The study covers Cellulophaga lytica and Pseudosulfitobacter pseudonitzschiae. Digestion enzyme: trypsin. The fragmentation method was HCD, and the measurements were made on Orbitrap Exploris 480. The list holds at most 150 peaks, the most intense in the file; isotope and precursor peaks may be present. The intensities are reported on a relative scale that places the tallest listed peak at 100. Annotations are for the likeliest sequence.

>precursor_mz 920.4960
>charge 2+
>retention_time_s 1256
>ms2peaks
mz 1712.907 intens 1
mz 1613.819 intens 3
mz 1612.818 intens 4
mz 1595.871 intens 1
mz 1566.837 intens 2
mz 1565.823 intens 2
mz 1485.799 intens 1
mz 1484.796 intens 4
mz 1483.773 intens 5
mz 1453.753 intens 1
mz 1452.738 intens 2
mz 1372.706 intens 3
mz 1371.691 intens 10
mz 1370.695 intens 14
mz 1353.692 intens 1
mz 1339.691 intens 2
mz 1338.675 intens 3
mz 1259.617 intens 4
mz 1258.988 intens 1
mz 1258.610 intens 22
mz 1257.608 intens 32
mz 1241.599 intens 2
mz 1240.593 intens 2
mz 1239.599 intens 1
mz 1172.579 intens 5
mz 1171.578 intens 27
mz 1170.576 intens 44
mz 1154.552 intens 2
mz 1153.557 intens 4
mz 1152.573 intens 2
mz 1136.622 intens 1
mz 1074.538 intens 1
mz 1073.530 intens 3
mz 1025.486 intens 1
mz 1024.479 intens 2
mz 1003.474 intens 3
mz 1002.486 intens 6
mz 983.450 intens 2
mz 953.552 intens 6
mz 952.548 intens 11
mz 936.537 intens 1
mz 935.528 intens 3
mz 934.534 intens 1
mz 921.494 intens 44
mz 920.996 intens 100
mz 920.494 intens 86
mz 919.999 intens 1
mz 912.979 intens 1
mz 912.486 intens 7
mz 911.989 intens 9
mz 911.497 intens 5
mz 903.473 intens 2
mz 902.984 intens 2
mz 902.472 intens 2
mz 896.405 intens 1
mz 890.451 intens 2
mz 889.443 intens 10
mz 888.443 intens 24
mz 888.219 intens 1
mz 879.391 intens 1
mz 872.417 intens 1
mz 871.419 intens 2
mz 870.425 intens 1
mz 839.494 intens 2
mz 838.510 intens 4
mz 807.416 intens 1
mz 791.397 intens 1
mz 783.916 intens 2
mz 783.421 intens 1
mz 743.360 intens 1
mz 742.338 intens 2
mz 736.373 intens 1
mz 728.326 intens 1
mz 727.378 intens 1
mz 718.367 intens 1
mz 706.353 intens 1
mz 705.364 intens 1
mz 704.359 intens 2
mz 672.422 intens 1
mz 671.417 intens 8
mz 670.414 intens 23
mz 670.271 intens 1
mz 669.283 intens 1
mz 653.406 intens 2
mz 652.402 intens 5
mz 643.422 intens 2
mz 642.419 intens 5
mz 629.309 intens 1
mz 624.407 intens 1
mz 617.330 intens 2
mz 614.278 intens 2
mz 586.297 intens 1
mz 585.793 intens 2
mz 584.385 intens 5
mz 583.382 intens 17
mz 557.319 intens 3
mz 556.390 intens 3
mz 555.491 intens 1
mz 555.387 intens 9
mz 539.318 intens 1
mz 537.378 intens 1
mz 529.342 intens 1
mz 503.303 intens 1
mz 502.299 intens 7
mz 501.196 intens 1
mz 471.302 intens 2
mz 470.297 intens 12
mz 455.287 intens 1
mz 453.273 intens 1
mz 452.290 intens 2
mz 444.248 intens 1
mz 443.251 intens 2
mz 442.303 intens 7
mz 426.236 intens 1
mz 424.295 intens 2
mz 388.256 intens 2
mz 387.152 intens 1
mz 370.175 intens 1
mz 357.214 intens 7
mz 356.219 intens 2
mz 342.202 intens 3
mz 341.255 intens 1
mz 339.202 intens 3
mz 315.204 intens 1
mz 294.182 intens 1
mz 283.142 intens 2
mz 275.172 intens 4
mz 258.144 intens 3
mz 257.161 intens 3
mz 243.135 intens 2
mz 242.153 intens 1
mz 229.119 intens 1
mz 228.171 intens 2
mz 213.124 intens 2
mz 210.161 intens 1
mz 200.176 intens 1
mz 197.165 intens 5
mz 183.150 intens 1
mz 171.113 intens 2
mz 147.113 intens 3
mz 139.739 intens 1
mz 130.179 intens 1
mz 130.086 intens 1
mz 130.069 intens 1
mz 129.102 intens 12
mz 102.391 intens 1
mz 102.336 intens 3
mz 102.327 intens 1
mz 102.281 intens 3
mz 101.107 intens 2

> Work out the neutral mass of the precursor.
1838.977 Da; that is (m/z − 1.00728) times 2.

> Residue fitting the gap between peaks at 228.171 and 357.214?
The difference is 129.043, which corresponds to glutamate (E), residue mass 129.043.

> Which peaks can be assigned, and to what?
147.113 y1 +K; 275.172 y2 +Q; 388.256 y3 +L; 502.299 y4 +N; 617.330 y5 +D; 704.359 y6 +S; 791.397 y7 +S; 888.443 y8 +P; 1002.486 y9 +N; 1073.530 y10 +A; 1170.576 y11 +P; 585.793 y11++; 1257.608 y12 +S; 629.309 y12++; 1370.695 y13 +L; 1483.773 y14 +I; 1612.818 y15 +E; 228.171 b2 +KV; 357.214 b3 +E; 470.297 b4 +I; 583.382 b5 +L; 670.414 b6 +S; 838.510 b8 +PA; 952.548 b9 +N; 1452.738 b14; 1565.823 b15 +L; 783.421 b15++; 129.102 y1-H2O; 130.086 y1-NH3; 257.161 y2-H2O; 258.144 y2-NH3; 870.425 y8-H2O; 871.419 y8-NH3; 1152.573 y11-H2O; 1153.557 y11-NH3; 1239.599 y12-H2O; 1240.593 y12-NH3; 210.161 b2-H2O; 339.202 b3-H2O; 452.290 b4-H2O; 453.273 b4-NH3; 652.402 b6-H2O; 934.534 b9-H2O; 935.528 b9-NH3; 101.107 a1; 200.176 a2; 442.303 a4; 555.387 a5; 642.419 a6; 911.497 prec-H2O++; 911.989 prec-NH3++; 920.494 prec++; 229.119 int VE; 243.135 int EI; 283.142 int PAN; 342.202 int VEI; 356.219 int EIL; 370.175 int SPAN; 387.152 int PSSD; 443.251 int EILS; 455.287 int VEIL; 501.196 int PSSDN; 614.278 int PSSDNL; 471.302 b4 isotope; 503.303 y4 isotope; 556.390 a5 isotope; 584.385 b5 isotope; 586.297 y11++ isotope; 643.422 a6 isotope; 653.406 b6-H2O isotope; 671.417 b6 isotope; 672.422 b6 2nd isotope; 705.364 y6 isotope; 783.916 b15++ isotope; 872.417 y8-NH3 isotope; 889.443 y8 isotope; 890.451 y8 2nd isotope; 912.486 prec-NH3++ isotope; 912.979 prec-NH3++ 2nd isotope; 920.996 prec++ isotope; 921.494 prec++ 2nd isotope; 936.537 b9-NH3 isotope; 953.552 b9 isotope; 1074.538 y10 isotope; 1154.552 y11-NH3 isotope; 1171.578 y11 isotope; 1172.579 y11 2nd isotope; 1241.599 y12-NH3 isotope; 1258.610 y12 isotope; 1259.617 y12 2nd isotope; 1371.691 y13 isotope; 1372.706 y13 2nd isotope; 1453.753 b14 isotope; 1566.837 b15 isotope; 1613.819 y15 isotope

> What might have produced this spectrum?
KVEILSPANPSSDNLQK
Probability correct: 0.99

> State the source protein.
ATPase AAA-2 domain protein (Celly_2413, F0RHG4, Cellulophaga lytica), residues 62 to 78.

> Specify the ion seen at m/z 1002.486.
The m/z 1002.486 peak is y9, meaning the last 9 residues (NPSSDNLQK), charge 1+.

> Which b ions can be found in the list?
b2, b3, b4, b5, b6, b8, b9, b14 and b15.

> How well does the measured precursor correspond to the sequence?
Theory gives m/z 920.4942; the error is then +2.0 ppm.